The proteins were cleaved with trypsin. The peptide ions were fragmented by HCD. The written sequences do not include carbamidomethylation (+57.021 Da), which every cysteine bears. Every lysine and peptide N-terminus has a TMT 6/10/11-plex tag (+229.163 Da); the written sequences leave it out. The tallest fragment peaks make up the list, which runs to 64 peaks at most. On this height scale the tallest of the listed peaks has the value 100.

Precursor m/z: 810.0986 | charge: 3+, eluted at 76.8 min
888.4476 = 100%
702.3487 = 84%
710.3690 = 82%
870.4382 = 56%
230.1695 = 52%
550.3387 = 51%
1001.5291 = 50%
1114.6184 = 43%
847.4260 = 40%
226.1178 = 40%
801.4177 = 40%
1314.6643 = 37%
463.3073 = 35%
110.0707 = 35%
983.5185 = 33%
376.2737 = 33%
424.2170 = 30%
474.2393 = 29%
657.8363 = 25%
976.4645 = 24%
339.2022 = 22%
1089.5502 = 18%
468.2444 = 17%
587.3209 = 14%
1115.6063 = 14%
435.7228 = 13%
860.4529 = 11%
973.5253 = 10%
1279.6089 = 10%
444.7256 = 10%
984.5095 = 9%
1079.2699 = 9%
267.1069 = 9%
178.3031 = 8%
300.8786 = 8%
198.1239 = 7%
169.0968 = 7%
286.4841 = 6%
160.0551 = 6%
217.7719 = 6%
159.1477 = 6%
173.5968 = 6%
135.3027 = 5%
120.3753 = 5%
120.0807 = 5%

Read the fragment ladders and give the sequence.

The precursor m/z of 810.0986 at charge 3+ translates to a neutral mass of 2427.274 Da.

The y ladder begins at 19.018 (water plus a proton) and is read from the C-terminus:
y1 376.2737: +357.2559 = K(+229.16)
y2 463.3073: +87.0336 = S
y3 550.3387: +87.0314 = S
y4 710.3690: +160.0303 = C(+57.02)
y5 847.4260: +137.0570 = H
y6 976.4645: +129.0385 = E
y7 1089.5502: +113.0857 = L/I
y9 1314.6643: +225.1141 = possibly P + Q
Going from the last y ion to the whole peptide (MH+): 1113.62 = a stretch that the mass alone does not identify

b ions: N-terminus first, starting mass one proton (1.007):
b2 474.2393: +473.2320 = possibly D + E, or M(+15.99) + P, after taking off the terminal +229.16
b3 587.3209: +113.0816 = L/I
b4 702.3487: +115.0278 = D
b5 801.4177: +99.0690 = V
b6 888.4476: +87.0299 = S
b7 1001.5291: +113.0815 = L/I
b8 1114.6184: +113.0893 = L/I

The steps fix <473.2320>LDVSLL<225.1141>LEHCSSK, where a mass stands for residues that they leave open. L = Leu or Ile.

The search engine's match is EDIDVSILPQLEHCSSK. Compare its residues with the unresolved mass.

473.2320 Da is [+229.1629]-ED, whose residues add up to 473.232.
225.1141 Da is PQ, whose residues add up to 225.111.
Whole peptide: calculated 2427.272 Da, measured 2427.274.

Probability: 0.99
Assignments:
110.0707 imm(H)
198.1239 int. PQ-28
226.1178 int. PQ
230.1695 tag ion
267.1069 int. EH
339.2022 int. LPQ
376.2737 y1
424.2170 y5^2
463.3073 y2
468.2444 int. PQLE
474.2393 b2
550.3387 y3
587.3209 b3
657.8363 y9^2
702.3487 b4
710.3690 y4
801.4177 b5
847.4260 y5
860.4529 a6
870.4382 b6-18
888.4476 b6
976.4645 y6
983.5185 b7-18
1001.5291 b7
1089.5502 y7
1114.6184 b8
1314.6643 y9